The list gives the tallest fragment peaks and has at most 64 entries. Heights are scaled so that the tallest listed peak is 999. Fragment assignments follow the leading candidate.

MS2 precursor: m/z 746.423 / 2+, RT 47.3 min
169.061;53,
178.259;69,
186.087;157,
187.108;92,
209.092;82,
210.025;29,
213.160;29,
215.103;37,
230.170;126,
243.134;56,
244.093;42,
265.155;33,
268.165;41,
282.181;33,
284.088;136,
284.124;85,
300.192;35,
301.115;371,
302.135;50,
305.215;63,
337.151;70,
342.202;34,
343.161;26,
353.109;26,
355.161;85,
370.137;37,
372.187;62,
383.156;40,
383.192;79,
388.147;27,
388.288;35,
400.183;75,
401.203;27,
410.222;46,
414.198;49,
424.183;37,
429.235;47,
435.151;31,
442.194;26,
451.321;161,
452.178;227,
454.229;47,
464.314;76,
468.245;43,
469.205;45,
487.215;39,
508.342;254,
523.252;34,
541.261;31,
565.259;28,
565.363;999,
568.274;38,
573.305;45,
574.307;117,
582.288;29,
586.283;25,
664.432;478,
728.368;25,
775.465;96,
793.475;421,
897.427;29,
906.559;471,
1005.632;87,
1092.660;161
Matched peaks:
  451.32 y1+
  508.34 y2+
  565.36 y3+
  664.43 y4+
  793.48 y5+
  906.56 y6+
  1005.63 y7+
  1092.66 y8+
  186.09 b2+
  301.12 b3+
  400.18 b4+
  487.22 b5+
  586.28 b6+
  775.47 y5-H2O+
  169.06 b2-NH3+
  284.09 b3-NH3+
  383.16 b4-NH3+
  469.21 b5-H2O+
  568.27 b6-H2O+
  372.19 a4+
  187.11 internal VS
  213.16 internal VL
  215.10 internal DV
  243.13 internal LE
  244.09 internal QD
  282.18 internal SVL-H2O
  284.12 internal DVS-H2O
  300.19 internal SVL
  302.14 internal DVS
  342.20 internal VLE
  343.16 internal QDV
  401.20 internal DVSV
  429.24 internal SVLE
  305.22 intact tag
Best hit: GQDVSVLEVGGK[TMTpro]
Posterior probability: 99%
Modifications: a TMTpro tag on K12; Monoisotopic mass: 1490.8265 Da; Cleavages seen: 10 of 11; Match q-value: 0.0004; Protein match: Myomesin 2 (Myom2, Q14BI5); Protein's organism: Mus musculus; Observed mass: 1490.831 Da

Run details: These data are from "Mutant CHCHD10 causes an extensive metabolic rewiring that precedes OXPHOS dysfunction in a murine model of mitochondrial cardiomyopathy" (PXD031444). The biological material was derived from Mus musculus. Enzyme: trypsin. Fragment spectra were generated by HCD and measured on Orbitrap Fusion Lumos.